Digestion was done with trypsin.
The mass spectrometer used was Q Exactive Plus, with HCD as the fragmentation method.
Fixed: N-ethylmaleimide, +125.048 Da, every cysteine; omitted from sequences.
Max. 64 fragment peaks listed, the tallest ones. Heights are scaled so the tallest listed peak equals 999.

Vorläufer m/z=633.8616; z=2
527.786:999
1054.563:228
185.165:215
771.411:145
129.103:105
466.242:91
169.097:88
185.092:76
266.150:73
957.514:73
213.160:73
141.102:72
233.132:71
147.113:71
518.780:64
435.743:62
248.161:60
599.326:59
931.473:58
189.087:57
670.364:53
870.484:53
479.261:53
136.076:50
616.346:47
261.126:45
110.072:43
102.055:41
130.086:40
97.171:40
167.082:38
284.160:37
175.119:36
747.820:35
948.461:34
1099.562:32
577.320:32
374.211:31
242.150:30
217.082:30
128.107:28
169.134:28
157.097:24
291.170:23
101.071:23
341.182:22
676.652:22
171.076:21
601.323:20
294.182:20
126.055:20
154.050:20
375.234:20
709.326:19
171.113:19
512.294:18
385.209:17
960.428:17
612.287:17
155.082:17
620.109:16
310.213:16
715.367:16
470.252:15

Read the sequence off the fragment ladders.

Neutral mass 1265.709 Da (precursor m/z 633.8616, 2+).

Start at 19.018 (water plus a proton) and follow the y series from the C-terminus:
y1 175.119: +156.101 = R
y3 375.234: +200.115 = a gap, perhaps L/I + S, or T + V
y4 512.294: +137.060 = H
y5 599.326: +87.032 = S
y6 670.364: +71.038 = A
y7 771.411: +101.047 = T
y8 870.484: +99.073 = V
y9 957.514: +87.030 = S
y10 1054.563: +97.049 = P
From the end of the y ladder to the whole peptide (MH+): 212.15 = a gap, perhaps L/I + V

From a start of one proton (1.007), the b ions read from the N-terminal end:
b2 213.160: +212.153 = a gap, perhaps L/I + V
b3 310.213: +97.053 = P

Partial sequence: (212.153 Da)PSVTASH(200.115 Da)R.

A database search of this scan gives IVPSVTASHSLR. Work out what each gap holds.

The gap of 212.153 is IV, calculated 212.152.
The gap of 200.115 is SL, calculated 200.116.
Whole peptide: calculated 1265.709 Da, measured 1265.709.

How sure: 0.99
Fragment ions: 110.072: H immonium; 157.097: internal-PS-CO; 167.082: internal-PS-H2O; 175.119: y1; 185.092: internal-PS; 185.165: a2; 213.160: b2; 266.150: internal-VPS-H2O; 284.160: internal-VPS; 310.213: b3; 375.234: y3; 385.209: internal-PSVT; 435.743: y8++; 470.252: y9-H2O++; 479.261: y9++; 512.294: y4; 518.780: y10-H2O++; 527.786: y10++; 577.320: y11++; 599.326: y5; 670.364: y6; 771.411: y7; 870.484: y8; 957.514: y9; 1054.563: y10